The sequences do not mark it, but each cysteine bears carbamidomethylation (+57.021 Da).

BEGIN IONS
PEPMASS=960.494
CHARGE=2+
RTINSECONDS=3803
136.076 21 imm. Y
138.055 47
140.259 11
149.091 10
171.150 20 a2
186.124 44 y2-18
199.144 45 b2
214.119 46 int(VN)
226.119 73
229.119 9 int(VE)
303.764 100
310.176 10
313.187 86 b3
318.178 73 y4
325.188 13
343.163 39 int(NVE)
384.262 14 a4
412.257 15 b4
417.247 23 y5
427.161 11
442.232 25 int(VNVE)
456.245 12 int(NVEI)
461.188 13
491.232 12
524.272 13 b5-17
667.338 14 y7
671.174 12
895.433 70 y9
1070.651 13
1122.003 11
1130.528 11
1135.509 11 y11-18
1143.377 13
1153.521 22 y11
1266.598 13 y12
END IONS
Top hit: VVNVEIIEEPMSYVGGGK (very strong, 99%)
Modifications: none; Intensity explained: 63%; Protein: Synemin (SYNM, A0A9L0S1K2)

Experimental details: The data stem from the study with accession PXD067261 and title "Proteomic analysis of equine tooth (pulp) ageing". Sample: Equus caballus. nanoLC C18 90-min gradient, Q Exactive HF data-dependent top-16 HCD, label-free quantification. Recorded for this sample: material: dental pulp of cheek tooth; extract: guanidine hydrochloride extract. The enzyme used for digestion was trypsin. Analysis was carried out on Q Exactive HF.